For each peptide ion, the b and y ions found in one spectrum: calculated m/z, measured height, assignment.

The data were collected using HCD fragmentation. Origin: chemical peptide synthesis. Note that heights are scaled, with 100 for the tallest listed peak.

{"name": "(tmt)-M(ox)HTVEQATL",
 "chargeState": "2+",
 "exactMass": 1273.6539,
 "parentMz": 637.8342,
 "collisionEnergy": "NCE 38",
 "peakList": {"132.102": [10, "y1"], "233.150": [41, "y2"], "304.187": [3, "y3"], "357.694": [36, "b4++"], "377.206": [14, "b1"], "422.215": [91, "b5++"], "432.245": [3, "y4"], "486.245": [100, "b6++"], "514.265": [29, "b2"], "521.763": [22, "b7++"], "572.287": [5, "b8++"], "615.312": [31, "b3"], "714.381": [24, "b4"], "761.404": [2, "y7"], "843.423": [33, "b5"], "971.482": [8, "b6"], "1042.519": [3, "b7"]}}

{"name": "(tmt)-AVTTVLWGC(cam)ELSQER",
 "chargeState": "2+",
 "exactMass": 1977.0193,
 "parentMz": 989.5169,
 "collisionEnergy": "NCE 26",
 "peakList": {"175.119": [42, "y1"], "301.207": [59, "b1"], "304.162": [6, "y2"], "400.276": [77, "b2"], "432.220": [6, "y3"], "501.323": [38, "b3"], "519.252": [14, "y4"], "602.371": [45, "b4"], "632.336": [24, "y5"], "701.440": [82, "b5"], "761.379": [7, "y6"], "814.524": [100, "b6"], "921.409": [12, "y7"], "978.431": [70, "y8"], "1000.603": [45, "b7"], "1057.624": [11, "b8"], "1164.510": [66, "y9"], "1217.655": [4, "b9"], "1277.594": [56, "y10"], "1346.698": [14, "b10"], "1376.663": [22, "y11"], "1459.782": [10, "b11"], "1477.710": [20, "y12"], "1546.814": [4, "b12"], "1578.758": [36, "y13"], "1674.872": [2, "b13"], "1677.827": [16, "y14"]}}

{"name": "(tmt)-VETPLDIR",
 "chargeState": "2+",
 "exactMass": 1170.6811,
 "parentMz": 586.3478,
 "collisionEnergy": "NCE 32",
 "peakList": {"175.119": [6, "y1"], "288.203": [100, "y2"], "329.239": [5, "b1"], "458.281": [6, "b2"], "559.329": [9, "b3"], "613.367": [1, "y5"], "714.414": [2, "y6"], "769.466": [2, "b5"], "843.457": [2, "y7"], "884.493": [62, "b6"], "997.577": [2, "b7"]}}